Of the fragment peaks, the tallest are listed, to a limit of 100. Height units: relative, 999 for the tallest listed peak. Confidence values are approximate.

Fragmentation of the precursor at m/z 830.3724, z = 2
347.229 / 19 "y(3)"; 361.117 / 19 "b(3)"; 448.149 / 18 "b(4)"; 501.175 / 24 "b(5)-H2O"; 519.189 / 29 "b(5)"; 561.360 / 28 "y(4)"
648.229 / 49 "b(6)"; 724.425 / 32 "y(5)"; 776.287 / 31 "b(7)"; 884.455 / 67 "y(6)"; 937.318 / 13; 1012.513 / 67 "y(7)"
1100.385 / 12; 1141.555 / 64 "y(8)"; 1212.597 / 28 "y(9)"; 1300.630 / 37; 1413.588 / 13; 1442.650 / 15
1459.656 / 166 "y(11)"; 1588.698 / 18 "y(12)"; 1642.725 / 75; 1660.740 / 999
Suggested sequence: AEC[+57.0215]SAEQC[+57.0215]YK[+86.0368]VTK
ID confidence: strong, 90%
Elemental formula: C68H110N18O26S2 | Calculated mass: 1658.7280 Da | Explained intensity: 36% | Backbone bonds with an ion: 10 of 12 | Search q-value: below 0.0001 | Measured neutral mass: 1658.730 Da

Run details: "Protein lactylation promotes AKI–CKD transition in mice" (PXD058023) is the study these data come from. Sample organism: Mus musculus. Digestion was done with trypsin. The instrument in this experiment was timsTOF Pro. Multiply charged fragments may be listed at their singly charged m/z, since the data were charge-deconvoluted.